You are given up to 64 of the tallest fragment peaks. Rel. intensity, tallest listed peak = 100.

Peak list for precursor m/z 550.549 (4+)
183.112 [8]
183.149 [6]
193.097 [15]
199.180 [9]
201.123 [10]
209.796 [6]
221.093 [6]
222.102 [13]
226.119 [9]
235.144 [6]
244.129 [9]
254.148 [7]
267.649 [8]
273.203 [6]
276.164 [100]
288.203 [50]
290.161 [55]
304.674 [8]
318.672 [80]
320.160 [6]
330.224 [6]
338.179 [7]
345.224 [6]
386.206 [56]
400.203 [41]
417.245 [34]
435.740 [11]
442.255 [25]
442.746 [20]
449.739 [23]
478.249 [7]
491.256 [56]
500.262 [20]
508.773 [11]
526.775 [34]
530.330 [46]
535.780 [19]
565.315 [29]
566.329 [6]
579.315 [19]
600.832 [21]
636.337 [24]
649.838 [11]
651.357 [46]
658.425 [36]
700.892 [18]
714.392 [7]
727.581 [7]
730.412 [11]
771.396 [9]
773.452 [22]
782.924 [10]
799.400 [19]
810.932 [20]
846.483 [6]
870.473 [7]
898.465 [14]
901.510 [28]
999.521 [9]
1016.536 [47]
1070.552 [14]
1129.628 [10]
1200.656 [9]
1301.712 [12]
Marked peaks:
m/z 288.203: y2
m/z 417.245: y3
m/z 530.330: y4
m/z 658.425: y5
m/z 773.452: y6
m/z 901.510: y7
m/z 1016.536: y8
m/z 508.773: y8²⁺
m/z 1129.628: y9
m/z 565.315: y9²⁺
m/z 1200.656: y10
m/z 600.832: y10²⁺
m/z 1301.712: y11
m/z 651.357: y11²⁺
m/z 700.892: y12²⁺
m/z 810.932: y14²⁺
m/z 442.255: b3
m/z 579.315: b4
m/z 290.161: b4²⁺
m/z 636.337: b5
m/z 318.672: b5²⁺
m/z 799.400: b6
m/z 400.203: b6²⁺
m/z 898.465: b7
m/z 449.739: b7²⁺
m/z 999.521: b8
m/z 500.262: b8²⁺
m/z 1070.552: b9
m/z 535.780: b9²⁺
m/z 649.838: b11²⁺
m/z 442.746: y7-NH3²⁺
m/z 491.256: b8-H2O²⁺
m/z 526.775: b9-H2O²⁺
m/z 870.473: a7
m/z 183.112: internal VT-H2O
m/z 193.097: internal GY-CO
m/z 201.123: internal VT
m/z 221.093: internal GY
m/z 244.129: internal DK
m/z 320.160: internal GYV
Candidates:
- RVWHGYVTAIDQDKIELR 99%
Molecular formula: C99H155N29O28
Theoretical neutral mass: 2198.1596 Da
Cleavages seen: 14 of 17
Measured neutral mass: 2198.167 Da

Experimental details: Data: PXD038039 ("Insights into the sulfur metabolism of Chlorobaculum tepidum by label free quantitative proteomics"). This sample is of Chlorobaculum tepidum TLS origin. Label-free proteomics of the green sulfur bacterium Chlorobaculum tepidum at different metabolic states: sulfur production (10 h), start (20 h) and end (40 h) of sulfur consumption after incubation. Whole cell lysates and purified extracellular sulfur globules were analysed. The sample: material: whole cell lysate; time: 20 hours post incubation. Digest: trypsin. Method used for fragmentation: HCD.